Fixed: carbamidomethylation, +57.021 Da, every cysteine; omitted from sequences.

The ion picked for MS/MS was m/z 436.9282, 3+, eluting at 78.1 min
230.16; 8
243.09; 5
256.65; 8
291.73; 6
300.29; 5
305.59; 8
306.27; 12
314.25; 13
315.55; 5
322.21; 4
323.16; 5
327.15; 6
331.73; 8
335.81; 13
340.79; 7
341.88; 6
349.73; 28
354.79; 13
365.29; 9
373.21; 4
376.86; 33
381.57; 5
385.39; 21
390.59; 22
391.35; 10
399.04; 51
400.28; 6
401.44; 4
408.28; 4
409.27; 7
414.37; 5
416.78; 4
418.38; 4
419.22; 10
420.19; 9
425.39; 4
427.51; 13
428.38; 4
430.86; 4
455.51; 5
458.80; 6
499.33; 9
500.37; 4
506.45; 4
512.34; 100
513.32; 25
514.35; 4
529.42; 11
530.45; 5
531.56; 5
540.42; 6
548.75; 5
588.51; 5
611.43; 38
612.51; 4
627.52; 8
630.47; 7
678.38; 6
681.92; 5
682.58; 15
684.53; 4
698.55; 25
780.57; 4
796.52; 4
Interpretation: TKGLINAVFFAK
Estimated probability: 0.99
Other possibilities: -
Mods: none
Elemental formula: C63H101N15O15
Calculated monoisotopic mass: 1307.7602 Da
Error: +2.0 ppm
Backbone bonds with an ion: 7 of 11
From protein: D-3-phosphoglycerate dehydrogenase (serA, A0A0H3KDB7)
Location: 211-222
Protein's organism: Staphylococcus aureus
Order taken from the database: T1-K2, G3-L4, F10-K12
Annotation: 230.16 -> b2, 314.25 -> b6 2+, 349.73 -> b7 2+, 365.29 -> y3, 399.04 -> y7 2+, 455.51 -> y8 2+, 512.34 -> y4, 540.42 -> y10 2+, 611.43 -> y5, 612.51 -> y5 M+1, 627.52 -> b6, 682.58 -> y6, 698.55 -> b7, 796.52 -> y7

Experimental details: The sample was taken from Staphylococcus aureus subsp. aureus str. Newman. Sample details: strain: Newman; material: cells; medium: chemically defined medium without methionine; treatment: methionine addition after methionine deprivation; dose: 10 mM methionine; time: 240 min after methionine addition; method: Orbitrap Elite, label-free. The sample was digested using trypsin. Acquired with CID fragmentation. Low-resolution MS/MS; allow 0.5 m/z on fragment masses.